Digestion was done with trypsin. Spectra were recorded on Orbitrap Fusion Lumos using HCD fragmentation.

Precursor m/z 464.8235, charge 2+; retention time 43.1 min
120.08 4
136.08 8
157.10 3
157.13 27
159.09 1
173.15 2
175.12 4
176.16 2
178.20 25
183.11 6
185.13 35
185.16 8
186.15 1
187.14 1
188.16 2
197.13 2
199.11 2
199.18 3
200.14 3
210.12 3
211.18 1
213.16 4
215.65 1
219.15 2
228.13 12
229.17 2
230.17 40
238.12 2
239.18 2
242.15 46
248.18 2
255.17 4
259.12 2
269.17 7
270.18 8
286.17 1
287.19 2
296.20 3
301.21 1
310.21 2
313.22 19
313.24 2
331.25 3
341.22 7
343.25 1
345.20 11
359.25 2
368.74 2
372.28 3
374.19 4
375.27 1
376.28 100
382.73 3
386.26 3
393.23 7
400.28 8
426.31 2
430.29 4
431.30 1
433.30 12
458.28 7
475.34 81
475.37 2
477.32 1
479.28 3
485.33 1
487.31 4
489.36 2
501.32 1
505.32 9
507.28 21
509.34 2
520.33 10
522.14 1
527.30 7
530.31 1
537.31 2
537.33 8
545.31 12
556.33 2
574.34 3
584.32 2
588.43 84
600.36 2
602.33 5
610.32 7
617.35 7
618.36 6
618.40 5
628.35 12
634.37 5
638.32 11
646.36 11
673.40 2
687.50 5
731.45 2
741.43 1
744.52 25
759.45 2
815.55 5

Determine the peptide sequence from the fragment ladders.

With m/z 464.8235 and charge 2+, the precursor has a neutral mass of 927.632 Da.

The y-ion series, read from the C-terminus, with a start of 19.018 (water plus a proton):
y1 376.28: +357.26 = K(+229.16)
y2 475.34: +99.06 = V
y3 588.43: +113.09 = L/I
y4 687.50: +99.07 = V
y5 744.52: +57.02 = G
y6 815.55: +71.03 = A
Step from the final y ion to the whole peptide (MH+): 113.09 = L/I

b series, read from the N-terminus, beginning at a proton (1.007):
b2 185.13: +184.12 = a gap, perhaps A + L/I
b3 242.15: +57.02 = G
b4 341.22: +99.07 = V
Taking water and the last b ion from MH+ leaves 569.41 = an open gap

With a calculated mass of 927.632 Da, LAGVLVK(+229.16) is the matched peptide. The masses do not tell L from I, so that choice is not read from the ladders.

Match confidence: 98%
Peak labels: y1 376.28 | y2 475.34 | y3 588.43 | y4 687.50 | y5 744.52 | y6 815.55 | b2 185.13 | b3 242.15 | b4 341.22 | y1-NH3 359.25 | a2 157.13 | a4 313.22 | int(GV) 157.10 | int(VL-CO) 185.16 | int(VL) 213.16 | int(AGV) 228.13 | int(GVL) 270.18 | tag ion 230.17